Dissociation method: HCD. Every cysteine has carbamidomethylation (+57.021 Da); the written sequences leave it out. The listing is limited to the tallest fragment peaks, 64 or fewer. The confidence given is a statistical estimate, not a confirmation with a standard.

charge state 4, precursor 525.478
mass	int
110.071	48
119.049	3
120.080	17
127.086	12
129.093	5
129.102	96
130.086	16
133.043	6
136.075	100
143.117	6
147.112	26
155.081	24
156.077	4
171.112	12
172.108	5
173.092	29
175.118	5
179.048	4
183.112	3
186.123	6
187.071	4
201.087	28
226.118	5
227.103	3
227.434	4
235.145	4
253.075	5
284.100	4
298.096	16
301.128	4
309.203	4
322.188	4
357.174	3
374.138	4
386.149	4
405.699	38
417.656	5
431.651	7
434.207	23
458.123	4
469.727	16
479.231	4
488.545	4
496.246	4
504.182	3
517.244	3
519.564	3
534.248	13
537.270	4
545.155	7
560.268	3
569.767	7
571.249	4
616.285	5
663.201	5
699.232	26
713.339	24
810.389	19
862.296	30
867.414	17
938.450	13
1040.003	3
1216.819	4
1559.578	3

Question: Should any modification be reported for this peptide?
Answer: No reportable modification.

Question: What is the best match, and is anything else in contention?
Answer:
1. CHCSPGYVAEAGPPHCTAK 99%

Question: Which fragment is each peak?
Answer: 110.071 Imm-H | 127.086 internal-PG-28 | 129.102 y1-18 | 130.086 y1-17 | 133.043 a1 | 136.075 Imm-Y | 143.117 internal-VA-28 | 147.112 y1 | 155.081 internal-PG | 171.112 internal-VA | 173.092 internal-TA | 201.087 internal-AE | 226.118 internal-AGP | 298.096 b2 | 357.174 y6^2 | 405.699 y7^2 | 431.651 b7^2 | 434.207 y8^2 | 458.123 b3 | 469.727 y9^2 | 479.231 y4 | 534.248 y10^2 | 545.155 b4 | 569.767 y11^2 | 616.285 y5 | 699.232 b6 | 713.339 y6 | 810.389 y7 | 862.296 b7 | 867.414 y8 | 938.450 y9

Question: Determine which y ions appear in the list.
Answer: y1, y4, y5, y6, y7, y8, y9, y10 and y11.

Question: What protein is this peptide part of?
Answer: Latent-transforming growth factor beta-binding protein 2 (LTBP2, Q14767), residues 1802 to 1820.

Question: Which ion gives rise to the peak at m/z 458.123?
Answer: m/z 458.123 corresponds to b3, i.e. the first 3 residues (CHC), charge 1+.